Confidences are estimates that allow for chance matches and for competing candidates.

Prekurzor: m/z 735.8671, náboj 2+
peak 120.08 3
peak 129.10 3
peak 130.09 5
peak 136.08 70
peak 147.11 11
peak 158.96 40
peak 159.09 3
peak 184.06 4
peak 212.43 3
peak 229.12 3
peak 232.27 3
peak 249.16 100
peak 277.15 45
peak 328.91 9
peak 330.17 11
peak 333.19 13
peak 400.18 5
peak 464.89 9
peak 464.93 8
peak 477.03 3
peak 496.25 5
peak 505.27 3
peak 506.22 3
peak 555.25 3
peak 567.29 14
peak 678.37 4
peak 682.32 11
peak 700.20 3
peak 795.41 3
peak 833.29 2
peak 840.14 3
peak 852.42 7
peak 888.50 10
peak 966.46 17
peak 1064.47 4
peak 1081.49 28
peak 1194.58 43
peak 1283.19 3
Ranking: {"YILDNGLDAYWK": "99%"}
Molecular formula: C70H99N15O20
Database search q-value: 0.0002
Order not shown by the fragments: Y1-I2
Marked peaks: {"129.10": "y1-H2O", "130.09": "y1-NH3", "136.08": "imm. Y", "147.11": "y1", "159.09": "imm. W", "229.12": "LD internal", "249.16": "a2", "277.15": "b2", "333.19": "y2", "400.18": "LDNG internal", "496.25": "y3", "505.27": "b4", "567.29": "y4", "682.32": "y5", "795.41": "y6", "852.42": "y7", "966.46": "y8", "1064.47": "y9-NH3", "1081.49": "y9", "1194.58": "y10"}

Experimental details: organism=Nitrososphaera viennensis EN76. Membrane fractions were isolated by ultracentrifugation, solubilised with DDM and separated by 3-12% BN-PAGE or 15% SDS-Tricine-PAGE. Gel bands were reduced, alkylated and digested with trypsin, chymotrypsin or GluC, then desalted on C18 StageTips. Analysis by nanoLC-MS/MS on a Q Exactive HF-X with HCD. Experimental condition: strain: EN76; material: membrane fraction; medium: freshwater medium with ammonium chloride and pyruvate; setting: continuous bioreactor culture; extract: n-dodecyl-beta-D-maltoside solubilised membrane proteins, gel bands. Enzyme: trypsin. Where isotope peaks gave a fragment's charge, it was converted to its singly charged m/z.